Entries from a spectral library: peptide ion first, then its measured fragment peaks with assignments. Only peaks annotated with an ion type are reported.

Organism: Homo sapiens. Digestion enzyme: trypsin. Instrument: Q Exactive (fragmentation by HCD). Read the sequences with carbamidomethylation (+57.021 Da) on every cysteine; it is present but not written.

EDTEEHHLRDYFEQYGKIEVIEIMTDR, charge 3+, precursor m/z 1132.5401
(110.073 36) <imm H>
(120.082 15) <imm F>
(136.077 21) <imm Y>
(175.120 44) <y1>
(635.325 20) <y5>
(713.303 12) <b11++>
(741.277 13) <b6>
(764.366 28) <y6>
(851.367 16) <b13++>
(851.868 27) <b13++ 13C>
(877.454 47) <y7>
(906.893 17) <b14-NH3++>
(915.396 14) <b14++>
(973.420 11) <b8-H2O>
(976.513 37) <y8>
(1080.980 18) <b17-NH3++>
(1087.554 18) <y9-H2O>
(1089.504 29) <b17++>
(1105.563 59) <y9>
(1106.563 59) <y9 13C>
(1126.874 29) <precursor-NH3+++>
(1127.212 100) <precursor-NH3+++ 13C>
(1137.015 14) <b18-H2O++>
(1203.108 12) <y19++>
(1218.636 45) <y10>
(1403.756 30) <y12>
(1404.765 36) <y12 13C>
Chance of being right: 0.99

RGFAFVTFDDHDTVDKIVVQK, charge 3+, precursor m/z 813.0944
(110.072 65) <imm H>
(120.081 35) <imm F>
(129.103 51) <y1-H2O>
(130.088 16) <y1-NH3>
(147.114 53) <y1>
(228.135 19) <int VQ>
(253.096 10) <int DH>
(257.163 50) <y2-H2O>
(258.146 52) <y2-NH3>
(275.173 46) <y2>
(374.241 57) <y3>
(473.309 30) <y4>
(579.310 16) <b5>
(586.388 12) <y5>
(641.368 31) <y11++>
(647.314 20) <b11++>
(678.378 35) <b6>
(698.880 19) <y12++>
(704.823 83) <b12++>
(714.494 23) <y6>
(746.336 30) <b13-H2O++>
(755.340 36) <b13++>
(755.843 40) <b13++ 13C>
(779.425 21) <b7>
(795.878 22) <b14-H2O++>
(804.876 35) <b14++>
(829.525 33) <y7>
(853.385 12) <b15-H2O++>
(862.396 99) <b15++>
(917.436 23) <b16-H2O++>
(926.448 62) <b16++>
(928.579 15) <y8>
(973.977 45) <b17-H2O++>
(982.984 47) <b17++>
(1029.646 29) <y9>
(1032.522 58) <b18++>
(1041.520 61) <b9>
(1082.060 46) <b19++>
(1144.664 39) <y10>
(1156.547 100) <b10>
Chance of being right: 0.99